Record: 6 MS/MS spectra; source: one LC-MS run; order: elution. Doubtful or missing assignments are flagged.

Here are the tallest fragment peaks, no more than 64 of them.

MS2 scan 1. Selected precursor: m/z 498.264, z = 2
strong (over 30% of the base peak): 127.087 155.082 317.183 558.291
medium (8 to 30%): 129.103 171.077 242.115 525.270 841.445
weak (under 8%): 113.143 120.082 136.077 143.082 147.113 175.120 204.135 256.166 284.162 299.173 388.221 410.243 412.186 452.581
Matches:
#1 GPP(+15.99)GIP(+15.99)GAP(+15.99)GK: fair
Precursor neutral mass: 994.513 Da
Peak annotations:
ion	m/z
y1	147.113
y2	204.135
y3	317.183
y4	388.221
y6	558.291
y9	841.445
b2	155.082
y1-H2O	129.103
y3-H2O	299.173
a2	127.087
int(P(+15.99)G-CO)	143.082
int(P(+15.99)G)	171.077
int(P(+15.99)GA)	242.115
int(P(+15.99)GI)	284.162
int(P(+15.99)GAP(+15.99)G)	412.186
int(P(+15.99)GIP(+15.99)GA)	525.270

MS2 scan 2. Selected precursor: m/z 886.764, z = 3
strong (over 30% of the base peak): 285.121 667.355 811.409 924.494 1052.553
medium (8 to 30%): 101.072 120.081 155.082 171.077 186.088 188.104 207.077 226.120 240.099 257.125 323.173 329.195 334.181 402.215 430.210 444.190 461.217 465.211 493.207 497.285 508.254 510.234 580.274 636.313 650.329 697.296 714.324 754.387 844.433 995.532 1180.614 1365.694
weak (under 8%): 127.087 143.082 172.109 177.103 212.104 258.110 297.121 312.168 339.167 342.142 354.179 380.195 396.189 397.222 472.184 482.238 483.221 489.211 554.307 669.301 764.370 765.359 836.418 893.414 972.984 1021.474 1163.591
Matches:
#1 GFP(+15.99)GNPGAP(+15.99)GSPGPAGQQGAIGSP(+15.99)GPAGPR: speculative
Precursor neutral mass: 2657.270 Da
Peak annotations:
ion	m/z
y3	329.195
y5	497.285
y6	554.307
y7	667.355
y7(2+)	334.181
y8	754.387
y9	811.409
y10	924.494
y11	995.532
y12	1052.553
y13	1180.614
y15	1365.694
y19(2+)	844.433
y22(2+)	972.984
b5	489.211
b8	714.324
y3-NH3	312.168
y7-NH3	650.329
y13-NH3	1163.591
b5-NH3	472.184
b8-NH3	697.296
a2	177.103
a5	461.217
int(PG-CO)	127.087
int(P(+15.99)G-CO)	143.082
int(PG)	155.082
int(P(+15.99)G)	171.077
int(GQ)	186.088
int(NP)	212.104
int(PGA)	226.120
int(P(+15.99)GS-H2O)	240.099
int(QQ)	257.125
int(P(+15.99)GS)	258.110
int(P(+15.99)GN)	285.121
int(PGPA)	323.173
int(PGAP(+15.99))	339.167
int(PAGQ)	354.179
int(PGPAG)	380.195
int(PGAP(+15.99)G)	396.189
int(PAGQQ)	482.238
int(PGAP(+15.99)GS)	483.221
int(PGPAGQ)	508.254
int(P(+15.99)GNPGA)	510.234
imm. Q	101.072
imm. F	120.081

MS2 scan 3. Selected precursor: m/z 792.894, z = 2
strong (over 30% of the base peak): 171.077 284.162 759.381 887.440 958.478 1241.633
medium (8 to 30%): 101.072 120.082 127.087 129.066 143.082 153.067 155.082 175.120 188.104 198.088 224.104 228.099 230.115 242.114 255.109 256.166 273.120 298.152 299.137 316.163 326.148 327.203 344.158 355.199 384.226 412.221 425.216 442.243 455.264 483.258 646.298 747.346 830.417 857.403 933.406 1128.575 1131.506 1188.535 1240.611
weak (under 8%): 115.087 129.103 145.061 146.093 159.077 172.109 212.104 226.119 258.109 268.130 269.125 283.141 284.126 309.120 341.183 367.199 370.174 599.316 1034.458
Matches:
#1 GSAGAP(+15.99)GIAGAP(+15.99)GFP(+15.99)GPR: fair
Precursor neutral mass: 1583.773 Da
Peak annotations:
ion	m/z
y1	175.120
y4	442.243
y7	759.381
y8	830.417
y9	887.440
y10	958.478
y12	1128.575
y13	1241.633
b2	145.061
b4	273.120
b5	344.158
y4-NH3	425.216
b3-H2O	198.088
b4-H2O	255.109
b5-H2O	326.148
a3	188.104
a5	316.163
int(AG-CO)	101.072
int(GP-CO)	127.087
int(AG)	129.066
int(P(+15.99)G-CO)	143.082
int(GP)	155.082
int(SA)	159.077
int(P(+15.99)G)	171.077
int(GAP(+15.99))	242.114
int(P(+15.99)GP)	268.130
int(P(+15.99)GI)	284.162
int(GAP(+15.99)G)	299.137
int(AP(+15.99)GI)	355.199
int(P(+15.99)GIAG)	412.221
int(P(+15.99)GIAGA)	483.258
imm. F	120.082

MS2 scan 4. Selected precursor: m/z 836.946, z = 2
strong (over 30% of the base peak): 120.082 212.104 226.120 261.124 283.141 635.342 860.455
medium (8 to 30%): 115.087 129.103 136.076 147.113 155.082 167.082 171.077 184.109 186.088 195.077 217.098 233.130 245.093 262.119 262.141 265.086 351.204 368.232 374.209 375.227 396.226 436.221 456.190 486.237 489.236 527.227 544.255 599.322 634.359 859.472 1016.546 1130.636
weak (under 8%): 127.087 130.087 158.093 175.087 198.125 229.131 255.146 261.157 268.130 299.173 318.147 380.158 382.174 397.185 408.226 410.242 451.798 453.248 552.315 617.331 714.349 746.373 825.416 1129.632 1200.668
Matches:
#1 FNPNAIGVPQPYLN(+0.98)K: firm
Theoretical neutral mass: 1671.8621 Da
From protein: Cartilage intermediate layer protein 1 (CILP, O75339)
Residues: 842-856
Precursor neutral mass: 1671.877 Da
Peak annotations:
ion	m/z
y1	147.113
y2	262.141
y3	375.227
y5	635.342
y7	860.455
y9	1016.546
y10	1129.632
y11	1200.668
b2	262.119
b5	544.255
y1-H2O	129.103
y1-NH3	130.087
y6-NH3	746.373
b2-NH3	245.093
b4-NH3	456.190
b5-NH3	527.227
int(PNA)	283.141
int(NAI)	299.173
int(PYL)	374.209
int(PNAI)	396.226
int(NPNA)	397.185
int(PNAIG)	453.248
int(PQPY)	486.237
int(PYLN(+0.98))	489.236
int(PNAIGV)	552.315
int(PQPYL)	599.322
int(PQPYLN(+0.98))	714.349
imm. F	120.082
imm. Y	136.076
y10+i	1130.636

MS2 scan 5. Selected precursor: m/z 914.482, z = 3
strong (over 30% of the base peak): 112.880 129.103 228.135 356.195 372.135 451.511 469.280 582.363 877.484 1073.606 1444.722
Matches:
#1 (+57.02)-VAQLIVIASDETPC(+57.02)NPVPESYLIR: tentative
Precursor neutral mass: 2740.424 Da
Peak annotations:
ion	m/z
y7	877.484
y9	1073.606
y12	1444.722
b2	228.135
b3	356.195
b4	469.280
b5	582.363
a1	129.103
int(PC(+57.02)N)	372.135

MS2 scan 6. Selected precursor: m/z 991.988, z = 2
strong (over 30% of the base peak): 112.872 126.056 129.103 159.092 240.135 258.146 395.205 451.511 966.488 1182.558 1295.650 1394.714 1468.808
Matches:
#1 DSDASLVITDLTLEDYGR: good
Theoretical neutral mass: 1981.9480 Da
From protein: Hyaluronan and proteoglycan link protein 1 (HAPLN1, P10915)
Residues: 119-136
Precursor neutral mass: 1981.961 Da
Peak annotations:
ion	m/z
y3	395.205
y8	966.488
y10	1182.558
y11	1295.650
y12	1394.714

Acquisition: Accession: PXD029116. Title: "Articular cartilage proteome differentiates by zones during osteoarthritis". The biological material was derived from Homo sapiens. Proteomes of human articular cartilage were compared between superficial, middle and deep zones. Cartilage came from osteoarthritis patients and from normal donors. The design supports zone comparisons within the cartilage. Experimental condition: material: articular cartilage; extract: deep zone. Proteins were subjected to digestion with trypsin. Acquisition was done on Q Exactive.